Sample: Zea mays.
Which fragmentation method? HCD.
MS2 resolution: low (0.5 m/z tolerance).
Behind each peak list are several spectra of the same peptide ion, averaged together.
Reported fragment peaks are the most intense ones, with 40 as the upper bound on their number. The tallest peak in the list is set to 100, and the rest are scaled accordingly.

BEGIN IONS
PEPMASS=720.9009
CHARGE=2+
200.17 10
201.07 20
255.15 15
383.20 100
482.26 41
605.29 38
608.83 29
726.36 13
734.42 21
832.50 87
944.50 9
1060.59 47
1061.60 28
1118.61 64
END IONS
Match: LLPGVEVQDEITK, high
Modified residues: none; Intensity explained: 40%; Bond coverage: 3 of 12; Stretches of unproven order: L1-G4, V5-E6, V7-Q8, D9-K13
Peak labels:
  832.50 y7
  1060.59 y9
  605.29 y5
  1061.60 y9+i
  944.50 y8-NH3